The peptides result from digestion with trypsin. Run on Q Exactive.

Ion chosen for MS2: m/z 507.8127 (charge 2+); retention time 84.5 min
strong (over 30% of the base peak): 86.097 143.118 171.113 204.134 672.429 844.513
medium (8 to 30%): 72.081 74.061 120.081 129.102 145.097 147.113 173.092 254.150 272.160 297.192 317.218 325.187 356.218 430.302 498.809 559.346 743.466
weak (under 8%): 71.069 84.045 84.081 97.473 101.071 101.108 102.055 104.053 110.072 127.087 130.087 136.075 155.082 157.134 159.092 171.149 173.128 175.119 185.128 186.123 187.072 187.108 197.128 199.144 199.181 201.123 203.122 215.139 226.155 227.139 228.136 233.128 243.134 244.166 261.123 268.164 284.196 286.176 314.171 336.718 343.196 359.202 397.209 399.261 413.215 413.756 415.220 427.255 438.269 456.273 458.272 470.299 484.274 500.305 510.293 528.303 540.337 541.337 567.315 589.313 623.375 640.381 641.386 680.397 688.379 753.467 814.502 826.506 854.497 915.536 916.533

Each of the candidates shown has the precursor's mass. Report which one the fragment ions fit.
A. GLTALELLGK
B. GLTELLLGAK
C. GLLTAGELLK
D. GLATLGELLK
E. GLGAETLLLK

A
The matched b and y ions number 12 for A, 5 for B, 6 for C, 8 for D and 4 for E.

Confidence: confident, 99%
Fragment matches: 147.113 (y1); 204.134 (y2); 317.218 (y3); 430.302 (y4); 559.346 (y5); 672.429 (y6); 336.718 (y6^2); 743.466 (y7); 844.513 (y8); 171.113 (b2); 272.160 (b3); 343.196 (b4); 129.102 (y1-H2O); 130.087 (y1-NH3); 186.123 (y2-H2O); 187.108 (y2-NH3); 541.337 (y5-H2O); 826.506 (y8-H2O); 413.756 (y8-H2O^2); 470.299 (y9-H2O^2); 254.150 (b3-H2O); 325.187 (b4-H2O); 438.269 (b5-H2O); 567.315 (b6-H2O); 680.397 (b7-H2O); 143.118 (a2); 244.166 (a3); 498.809 (p-H2O^2); 145.097 (internal TA-CO); 155.082 (internal TA-H2O); 157.134 (internal AL-CO); 173.092 (internal TA); 185.128 (internal AL); 197.128 (internal LT-H2O); 215.139 (internal LT); 243.134 (internal LE); 268.164 (internal LTA-H2O); 284.196 (internal LLG); 286.176 (internal LTA); 314.171 (internal ALE); 356.218 (internal LEL); 399.261 (internal LTAL); 415.220 (internal TALE); 427.255 (internal ALEL); 74.061 (immonium T); 84.045 (immonium E-H2O); 84.081 (immonium K-NH3); 86.097 (immonium L/I); 101.108 (immonium K); 102.055 (immonium E)